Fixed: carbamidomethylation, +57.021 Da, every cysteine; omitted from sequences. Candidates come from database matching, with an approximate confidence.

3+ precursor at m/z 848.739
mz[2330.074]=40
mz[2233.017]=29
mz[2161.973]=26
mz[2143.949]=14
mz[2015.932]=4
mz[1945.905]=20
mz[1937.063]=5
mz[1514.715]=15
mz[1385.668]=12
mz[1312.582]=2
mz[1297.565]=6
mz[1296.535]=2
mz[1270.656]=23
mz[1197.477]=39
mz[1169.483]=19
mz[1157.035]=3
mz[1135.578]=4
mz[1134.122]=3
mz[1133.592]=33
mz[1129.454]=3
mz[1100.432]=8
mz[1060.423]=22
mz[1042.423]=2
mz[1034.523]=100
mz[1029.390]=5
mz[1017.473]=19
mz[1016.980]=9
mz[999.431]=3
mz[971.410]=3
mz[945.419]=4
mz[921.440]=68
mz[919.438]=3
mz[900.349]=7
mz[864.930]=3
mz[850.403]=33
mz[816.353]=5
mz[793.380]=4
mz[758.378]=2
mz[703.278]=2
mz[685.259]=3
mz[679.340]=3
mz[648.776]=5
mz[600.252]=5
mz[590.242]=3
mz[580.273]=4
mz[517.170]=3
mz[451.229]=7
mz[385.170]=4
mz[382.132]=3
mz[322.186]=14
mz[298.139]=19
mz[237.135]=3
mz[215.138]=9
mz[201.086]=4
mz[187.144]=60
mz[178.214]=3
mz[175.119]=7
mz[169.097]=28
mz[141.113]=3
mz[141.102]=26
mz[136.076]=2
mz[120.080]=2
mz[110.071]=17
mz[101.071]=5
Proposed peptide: TLPAESGCTIEDHVIAGNVEEFR (confidence 99%)
Mods: only the fixed ones | Calculated monoisotopic mass: 2543.1962 Da | Matched intensity: 79% | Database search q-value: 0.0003 | Precursor neutral mass: 2543.195 Da | Order taken from the database: T1-L2, G7-C8, T9-I10
Ion assignments: immonium H at 110.07 | immonium F at 120.08 | internal-PA-CO at 141.10 | internal-PA at 169.10 | y1 at 175.12 | a2 at 187.14 | internal-AE at 201.09 | b2 at 215.14 | internal-HV at 237.14 | internal-PAE at 298.14 | y2 at 322.19 | internal-EDH at 382.13 | internal-PAES at 385.17 | y3 at 451.23 | y4 at 580.27 | y5 at 679.34 | y6 at 793.38 | b8 at 816.35 | y7 at 850.40 | y15²⁺ at 864.93 | y8 at 921.44 | y18²⁺ at 1016.98 | y18²⁺ iso1 at 1017.47 | y9 at 1034.52 | y10 at 1133.59 | y21-NH3²⁺ at 1157.04 | y11 at 1270.66 | y12 at 1385.67 | y13 at 1514.72 | y17 at 1945.91 | y19-H2O at 2143.95 | y19 at 2161.97 | y20 at 2233.02 | y21 at 2330.07

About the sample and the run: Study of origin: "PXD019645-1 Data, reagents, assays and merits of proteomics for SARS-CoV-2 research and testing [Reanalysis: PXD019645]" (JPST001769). Digested with trypsin. Acquired on Orbitrap Fusion Lumos.